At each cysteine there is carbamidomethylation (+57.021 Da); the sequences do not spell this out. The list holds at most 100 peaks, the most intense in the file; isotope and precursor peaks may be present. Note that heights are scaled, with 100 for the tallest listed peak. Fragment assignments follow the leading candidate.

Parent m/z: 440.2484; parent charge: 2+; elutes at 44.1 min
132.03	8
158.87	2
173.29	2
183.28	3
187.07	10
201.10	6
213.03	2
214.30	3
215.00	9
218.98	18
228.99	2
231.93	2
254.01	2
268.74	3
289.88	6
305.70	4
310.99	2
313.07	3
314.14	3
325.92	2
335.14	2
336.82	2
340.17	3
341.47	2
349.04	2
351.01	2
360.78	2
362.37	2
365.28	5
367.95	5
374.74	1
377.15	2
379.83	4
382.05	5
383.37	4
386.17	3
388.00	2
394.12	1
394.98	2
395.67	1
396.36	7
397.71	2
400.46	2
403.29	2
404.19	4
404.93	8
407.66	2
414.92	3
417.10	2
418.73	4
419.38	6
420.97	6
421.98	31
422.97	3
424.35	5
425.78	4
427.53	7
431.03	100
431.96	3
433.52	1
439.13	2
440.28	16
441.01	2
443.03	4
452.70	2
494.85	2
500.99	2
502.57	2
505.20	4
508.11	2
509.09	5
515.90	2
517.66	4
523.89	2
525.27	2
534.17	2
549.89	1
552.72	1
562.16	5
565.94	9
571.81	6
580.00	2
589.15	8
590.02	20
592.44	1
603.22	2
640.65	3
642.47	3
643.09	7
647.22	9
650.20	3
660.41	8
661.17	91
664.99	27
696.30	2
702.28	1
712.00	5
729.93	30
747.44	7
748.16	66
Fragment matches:
132.03: y1
218.98: y2
289.88: y3
565.94: y5
664.99: y6
215.00: b2
314.14: b3
443.03: b4
590.02: b5
661.17: b6
748.16: b7
647.22: y6-H2O
643.09: b6-H2O
187.07: a2
431.03: prec-H2O^2+
Assignment: TLVEFASL
ID confidence: 0.95
Elemental formula: C41H66N8O13
Monoisotopic mass: 878.4749 Da
Mass error: +8.3 ppm
Matched intensity: 54%
Bonds covered: 6 of 7
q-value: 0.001
Protein: Glyceraldehyde-3-phosphate dehydrogenase (C8U37_105161, A0A2T5IN64)
Protein positions: 326-333
Taxon: Trichococcus patagoniensis

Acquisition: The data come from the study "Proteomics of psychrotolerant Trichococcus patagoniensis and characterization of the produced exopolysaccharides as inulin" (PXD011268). Species: Trichococcus patagoniensis. Experimental condition: strain: DSM 18806T; material: cells; treatment: growth at 0 °C; extract: French press lysate, in-gel tryptic digest; fraction: gel slice b. Protease used: trypsin. Acquisition details: instrument LTQ Orbitrap, fragmentation CID. Low-resolution MS/MS; allow 0.5 m/z on fragment masses.